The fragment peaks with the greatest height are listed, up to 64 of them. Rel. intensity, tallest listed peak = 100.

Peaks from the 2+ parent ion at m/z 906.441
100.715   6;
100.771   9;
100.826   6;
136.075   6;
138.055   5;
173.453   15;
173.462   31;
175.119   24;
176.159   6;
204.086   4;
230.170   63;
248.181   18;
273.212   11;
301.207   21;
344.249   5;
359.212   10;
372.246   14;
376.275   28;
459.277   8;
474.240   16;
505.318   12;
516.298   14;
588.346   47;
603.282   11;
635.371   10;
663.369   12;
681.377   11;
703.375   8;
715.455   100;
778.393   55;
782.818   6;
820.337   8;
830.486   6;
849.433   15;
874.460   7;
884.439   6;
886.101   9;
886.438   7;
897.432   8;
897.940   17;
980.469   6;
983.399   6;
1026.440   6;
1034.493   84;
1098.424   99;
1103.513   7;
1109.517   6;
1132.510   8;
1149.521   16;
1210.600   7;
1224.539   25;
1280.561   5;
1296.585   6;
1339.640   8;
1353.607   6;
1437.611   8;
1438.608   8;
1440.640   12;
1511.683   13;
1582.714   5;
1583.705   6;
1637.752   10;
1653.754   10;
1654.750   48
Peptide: [TMT6plex]-AASGFN[Deamidated]AMEDAQTLR
Estimated confidence: near certain
Mods: a TMT 6/10/11-plex tag on the N-terminus and deamidation on N6
Calculated monoisotopic mass: 1810.8723 Da
Matched intensity: 46%
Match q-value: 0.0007
Species: Homo sapiens
Neutral mass: 1810.867 Da
Order not shown by the fragments: A11-L14
Labelled peaks:
mz,ion
175.119,y(1)
230.170,tag ion
273.212,a(1)
301.207,b(1)
344.249,a(2)
372.246,b(2)
459.277,b(3)
516.298,b(4)
588.346,y(5)
635.371,a(5)
663.369,b(5)
703.375,y(6)
778.393,b(6)
849.433,b(7)
897.432,precursor-H2O(2+)
980.469,b(8)
1034.493,y(9)
1109.517,b(9)
1149.521,y(10)
1224.539,b(10)
1296.585,y(11)
1353.607,y(12)
1440.640,y(13)
1511.683,y(14)
1637.752,b(14)

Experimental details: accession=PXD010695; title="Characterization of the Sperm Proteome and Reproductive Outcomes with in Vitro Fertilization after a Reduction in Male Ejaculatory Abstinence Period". Taxon: Homo sapiens. Protease: trypsin. Instrument: Orbitrap Fusion; fragmentation: HCD.